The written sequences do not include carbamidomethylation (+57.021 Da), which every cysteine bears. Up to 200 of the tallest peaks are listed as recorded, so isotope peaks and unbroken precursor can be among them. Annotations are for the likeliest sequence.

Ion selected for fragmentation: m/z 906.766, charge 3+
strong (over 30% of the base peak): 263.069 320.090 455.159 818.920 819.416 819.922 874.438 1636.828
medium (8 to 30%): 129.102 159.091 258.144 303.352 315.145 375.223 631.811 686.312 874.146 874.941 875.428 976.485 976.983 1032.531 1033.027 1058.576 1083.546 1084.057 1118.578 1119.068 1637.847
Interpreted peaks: 375.223 y3, 1058.576 y10, 1636.828 y16, 818.920 y16++, 1032.531 y19++, 1118.578 y21++, 819.416 y23+++, 263.069 b2, 320.090 b3, 129.102 y1-H2O, 258.144 y2-H2O, 874.438 y17-NH3++, 315.145 internal WQ, 159.091 W immonium, 874.941 y17-NH3++ isotope, 1033.027 y19++ isotope
Putative IDs:
1. M[Oxidation]DGYATLWQPGTDHAGIATQNVVEK (90%)
PTMs: oxidation on M1
Calculated monoisotopic mass: 2717.2755 Da
Matched intensity: 69%
Bond coverage: 7 of 24
Order not shown by the fragments: M1-D2, A5-T6, L7-Q9, P10-A15, G16-V22, V23-K25

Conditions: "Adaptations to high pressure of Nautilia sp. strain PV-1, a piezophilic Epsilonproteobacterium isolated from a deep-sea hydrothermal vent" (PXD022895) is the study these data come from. Origin (species): Nautilia sp. PV-1. Sample conditions: strain: PV-1; material: cells; genome: NZ_CP026530. Digestion was done with trypsin. Run on Q Exactive HF.